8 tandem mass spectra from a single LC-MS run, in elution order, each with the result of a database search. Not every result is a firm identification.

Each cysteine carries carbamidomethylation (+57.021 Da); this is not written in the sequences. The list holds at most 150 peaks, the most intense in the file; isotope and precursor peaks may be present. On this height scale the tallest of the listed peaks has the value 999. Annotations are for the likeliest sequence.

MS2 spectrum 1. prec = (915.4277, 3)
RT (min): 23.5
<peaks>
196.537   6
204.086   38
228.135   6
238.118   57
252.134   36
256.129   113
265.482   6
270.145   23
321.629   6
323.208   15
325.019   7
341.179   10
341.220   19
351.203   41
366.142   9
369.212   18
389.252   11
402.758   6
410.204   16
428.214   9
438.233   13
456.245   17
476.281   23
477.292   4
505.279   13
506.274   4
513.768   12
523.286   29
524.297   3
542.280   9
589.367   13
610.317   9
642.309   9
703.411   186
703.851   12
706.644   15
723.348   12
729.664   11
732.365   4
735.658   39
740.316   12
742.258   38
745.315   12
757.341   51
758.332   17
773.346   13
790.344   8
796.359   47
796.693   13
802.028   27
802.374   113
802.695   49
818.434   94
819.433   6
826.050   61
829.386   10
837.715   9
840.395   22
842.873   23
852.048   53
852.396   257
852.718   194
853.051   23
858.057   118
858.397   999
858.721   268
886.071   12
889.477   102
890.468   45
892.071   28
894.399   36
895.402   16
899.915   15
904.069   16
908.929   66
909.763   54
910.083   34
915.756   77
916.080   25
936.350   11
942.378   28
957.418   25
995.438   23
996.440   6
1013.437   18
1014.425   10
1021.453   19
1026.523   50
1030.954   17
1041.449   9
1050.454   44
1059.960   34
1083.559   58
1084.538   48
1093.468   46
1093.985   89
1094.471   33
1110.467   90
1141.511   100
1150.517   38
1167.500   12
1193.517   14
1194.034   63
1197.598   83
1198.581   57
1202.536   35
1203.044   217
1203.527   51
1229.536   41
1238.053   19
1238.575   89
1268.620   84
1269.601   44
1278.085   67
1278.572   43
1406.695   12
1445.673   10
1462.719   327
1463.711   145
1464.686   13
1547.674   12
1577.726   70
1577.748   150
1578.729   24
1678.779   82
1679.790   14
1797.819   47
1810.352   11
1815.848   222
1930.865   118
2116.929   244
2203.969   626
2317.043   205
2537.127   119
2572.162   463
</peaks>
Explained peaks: none
Top candidate: unassigned

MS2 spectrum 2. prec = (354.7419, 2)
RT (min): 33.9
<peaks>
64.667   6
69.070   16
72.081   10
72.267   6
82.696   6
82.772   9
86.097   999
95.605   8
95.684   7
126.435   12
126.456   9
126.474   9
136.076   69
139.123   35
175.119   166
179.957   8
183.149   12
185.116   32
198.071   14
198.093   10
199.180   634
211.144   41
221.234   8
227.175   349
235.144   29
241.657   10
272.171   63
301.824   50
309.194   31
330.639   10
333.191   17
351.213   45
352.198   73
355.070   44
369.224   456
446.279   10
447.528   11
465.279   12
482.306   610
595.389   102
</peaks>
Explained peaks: none
Top candidate: no confident match

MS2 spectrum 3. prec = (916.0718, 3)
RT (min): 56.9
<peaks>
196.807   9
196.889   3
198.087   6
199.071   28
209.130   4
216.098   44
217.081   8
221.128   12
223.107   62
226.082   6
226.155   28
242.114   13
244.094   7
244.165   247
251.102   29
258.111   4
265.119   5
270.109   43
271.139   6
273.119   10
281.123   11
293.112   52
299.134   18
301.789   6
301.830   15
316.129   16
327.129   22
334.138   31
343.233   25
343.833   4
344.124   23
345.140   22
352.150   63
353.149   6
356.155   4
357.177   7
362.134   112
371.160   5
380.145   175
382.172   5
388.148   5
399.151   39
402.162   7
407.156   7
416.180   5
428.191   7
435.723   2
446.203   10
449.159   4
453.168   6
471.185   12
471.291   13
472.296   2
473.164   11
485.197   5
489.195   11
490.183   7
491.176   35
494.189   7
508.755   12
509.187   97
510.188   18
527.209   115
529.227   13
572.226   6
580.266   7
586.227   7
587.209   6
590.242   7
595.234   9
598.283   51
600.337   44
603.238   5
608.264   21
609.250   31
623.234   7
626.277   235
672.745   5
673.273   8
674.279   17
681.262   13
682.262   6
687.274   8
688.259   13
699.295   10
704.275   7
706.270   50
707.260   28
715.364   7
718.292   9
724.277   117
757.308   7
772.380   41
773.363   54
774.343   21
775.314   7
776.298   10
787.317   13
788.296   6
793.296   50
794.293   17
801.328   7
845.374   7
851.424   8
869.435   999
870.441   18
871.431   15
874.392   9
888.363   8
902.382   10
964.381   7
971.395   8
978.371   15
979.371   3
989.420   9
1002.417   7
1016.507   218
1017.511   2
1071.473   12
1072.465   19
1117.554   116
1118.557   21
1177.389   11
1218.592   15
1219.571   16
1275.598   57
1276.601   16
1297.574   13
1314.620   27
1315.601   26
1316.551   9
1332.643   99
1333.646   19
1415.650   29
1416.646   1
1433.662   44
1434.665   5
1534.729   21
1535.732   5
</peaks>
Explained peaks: none
Top candidate: no peptide assigned

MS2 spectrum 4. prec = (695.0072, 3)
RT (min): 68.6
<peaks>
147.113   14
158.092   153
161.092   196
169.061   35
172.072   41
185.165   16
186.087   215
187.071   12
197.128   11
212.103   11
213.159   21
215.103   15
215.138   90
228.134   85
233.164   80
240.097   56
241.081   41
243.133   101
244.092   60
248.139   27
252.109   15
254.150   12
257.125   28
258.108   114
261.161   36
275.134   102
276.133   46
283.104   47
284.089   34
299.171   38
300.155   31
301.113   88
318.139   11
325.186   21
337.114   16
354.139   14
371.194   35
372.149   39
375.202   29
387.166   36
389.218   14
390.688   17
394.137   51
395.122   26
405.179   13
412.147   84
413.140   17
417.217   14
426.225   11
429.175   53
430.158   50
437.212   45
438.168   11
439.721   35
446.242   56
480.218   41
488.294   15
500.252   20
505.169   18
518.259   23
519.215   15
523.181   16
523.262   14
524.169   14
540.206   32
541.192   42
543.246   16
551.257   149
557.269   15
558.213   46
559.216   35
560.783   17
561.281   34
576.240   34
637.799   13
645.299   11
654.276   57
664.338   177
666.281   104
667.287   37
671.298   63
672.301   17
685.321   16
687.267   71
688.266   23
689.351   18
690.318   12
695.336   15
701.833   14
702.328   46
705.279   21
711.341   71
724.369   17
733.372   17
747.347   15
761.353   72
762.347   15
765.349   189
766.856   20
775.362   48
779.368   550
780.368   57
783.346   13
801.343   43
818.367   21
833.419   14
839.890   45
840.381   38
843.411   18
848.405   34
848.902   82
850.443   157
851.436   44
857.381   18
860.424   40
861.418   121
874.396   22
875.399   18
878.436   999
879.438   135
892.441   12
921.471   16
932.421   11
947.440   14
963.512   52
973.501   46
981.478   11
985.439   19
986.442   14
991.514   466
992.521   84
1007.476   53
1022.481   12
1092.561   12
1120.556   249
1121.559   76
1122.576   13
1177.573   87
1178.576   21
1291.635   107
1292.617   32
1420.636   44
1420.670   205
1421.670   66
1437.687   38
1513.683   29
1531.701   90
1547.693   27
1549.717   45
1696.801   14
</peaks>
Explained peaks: none
Top candidate: unidentified

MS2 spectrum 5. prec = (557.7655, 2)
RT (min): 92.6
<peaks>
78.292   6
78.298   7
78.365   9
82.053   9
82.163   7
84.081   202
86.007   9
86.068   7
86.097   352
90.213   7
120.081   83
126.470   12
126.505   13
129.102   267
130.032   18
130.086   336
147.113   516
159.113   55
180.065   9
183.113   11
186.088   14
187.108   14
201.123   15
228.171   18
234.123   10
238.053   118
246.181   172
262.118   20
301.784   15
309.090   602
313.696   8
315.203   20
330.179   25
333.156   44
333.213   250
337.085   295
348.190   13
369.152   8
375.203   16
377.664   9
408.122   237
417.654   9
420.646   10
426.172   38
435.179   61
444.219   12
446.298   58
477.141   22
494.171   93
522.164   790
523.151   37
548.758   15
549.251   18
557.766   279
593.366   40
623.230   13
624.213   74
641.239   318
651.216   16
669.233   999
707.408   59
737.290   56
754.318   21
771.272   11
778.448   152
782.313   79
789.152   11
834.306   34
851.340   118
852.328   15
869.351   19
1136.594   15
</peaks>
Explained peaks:
y(1) +K 147.113
y(2) +V 246.181
b(2) +IS 201.123
b(7) 869.351
y(1)-H2O 129.102
y(1)-NH3 130.086
y(2)-H2O 228.171
b(2)-H2O 183.113
b(7)-H2O 851.340
precursor-H2O^2 548.758
precursor-NH3^2 549.251
precursor^2 557.766
imm K-NH3 84.081
imm L/I 86.097
Top candidate: ISWYM[+15.9949]DGVK
Assignment confidence: very low

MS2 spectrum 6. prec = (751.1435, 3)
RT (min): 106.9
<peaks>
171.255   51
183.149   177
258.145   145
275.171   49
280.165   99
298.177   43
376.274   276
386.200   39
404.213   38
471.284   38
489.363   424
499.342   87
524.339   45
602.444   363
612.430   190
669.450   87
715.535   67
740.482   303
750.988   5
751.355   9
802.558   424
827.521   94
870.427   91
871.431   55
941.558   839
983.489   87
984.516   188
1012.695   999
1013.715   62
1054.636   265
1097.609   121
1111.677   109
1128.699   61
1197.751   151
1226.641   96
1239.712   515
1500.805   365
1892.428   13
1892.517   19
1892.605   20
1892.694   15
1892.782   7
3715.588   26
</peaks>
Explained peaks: none
Top candidate: none found

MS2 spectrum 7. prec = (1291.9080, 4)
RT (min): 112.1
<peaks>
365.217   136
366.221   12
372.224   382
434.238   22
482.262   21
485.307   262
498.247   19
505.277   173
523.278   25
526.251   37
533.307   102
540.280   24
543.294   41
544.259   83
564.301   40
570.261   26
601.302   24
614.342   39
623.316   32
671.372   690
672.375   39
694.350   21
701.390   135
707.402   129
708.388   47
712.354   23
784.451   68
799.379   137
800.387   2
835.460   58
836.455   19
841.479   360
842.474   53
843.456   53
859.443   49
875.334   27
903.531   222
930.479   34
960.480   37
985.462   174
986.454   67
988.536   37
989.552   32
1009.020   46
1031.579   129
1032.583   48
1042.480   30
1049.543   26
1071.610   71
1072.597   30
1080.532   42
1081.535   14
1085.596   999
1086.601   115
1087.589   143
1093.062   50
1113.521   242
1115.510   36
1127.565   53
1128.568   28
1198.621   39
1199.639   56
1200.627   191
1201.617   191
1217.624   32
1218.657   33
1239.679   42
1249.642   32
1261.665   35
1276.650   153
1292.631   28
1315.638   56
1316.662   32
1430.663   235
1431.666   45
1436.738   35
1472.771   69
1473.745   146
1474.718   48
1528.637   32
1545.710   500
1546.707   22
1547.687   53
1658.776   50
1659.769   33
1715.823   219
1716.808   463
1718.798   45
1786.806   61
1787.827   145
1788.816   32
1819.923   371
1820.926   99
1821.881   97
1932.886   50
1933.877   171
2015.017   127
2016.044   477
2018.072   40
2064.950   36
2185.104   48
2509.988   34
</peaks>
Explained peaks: none
Top candidate: no reliable match

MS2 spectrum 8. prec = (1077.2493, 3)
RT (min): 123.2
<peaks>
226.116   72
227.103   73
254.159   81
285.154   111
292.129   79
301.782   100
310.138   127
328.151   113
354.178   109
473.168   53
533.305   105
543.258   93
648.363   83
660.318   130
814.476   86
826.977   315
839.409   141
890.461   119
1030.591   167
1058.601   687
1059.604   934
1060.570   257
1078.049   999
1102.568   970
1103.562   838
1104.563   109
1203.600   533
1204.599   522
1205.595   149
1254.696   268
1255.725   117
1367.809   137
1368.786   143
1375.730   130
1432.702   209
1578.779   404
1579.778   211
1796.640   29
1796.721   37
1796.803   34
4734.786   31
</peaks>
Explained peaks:
y(4) 533.305
y(9) 1102.568
y(10) +T 1203.600
y(13) +FDI 1578.779
b(3) +[+42.0106]-STP 328.151
b(10) 1058.601
b(12) +PV 1254.696
b(13) +L 1367.809
b(3)-H2O 310.138
int. PR 254.159
int. LGN 285.154
y(9) M+1 1103.562
y(9) M+2 1104.563
y(10) M+1 1204.599
y(10) M+2 1205.595
y(13) M+1 1579.778
Top candidate: [+42.0106]-STPIPRPPGIPVLGNLFDITPANTWWSLK
Assignment confidence: high
PTMs: acetylation on the N-terminus; Matched intensity: 54%; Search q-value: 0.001; Protein match: Cytochrome P450 (SMACR_07680, A0A8S8ZZI7); Residues: 2-30; Protein's organism: Sordaria macrospora

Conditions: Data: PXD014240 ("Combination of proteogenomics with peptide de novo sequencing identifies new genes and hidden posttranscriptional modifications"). Source organism: Sordaria macrospora. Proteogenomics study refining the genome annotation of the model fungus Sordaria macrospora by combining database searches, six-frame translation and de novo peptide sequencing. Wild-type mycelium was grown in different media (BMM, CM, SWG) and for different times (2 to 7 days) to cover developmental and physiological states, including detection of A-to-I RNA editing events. Conditions of this sample: strain: R19027 (wild type); genotype: wild type; genome: PRJNA391581; material: mycelium; time: 7 days; medium: BMM liquid medium; method: trypsin digestion, pH 8. Protein cleavage by trypsin.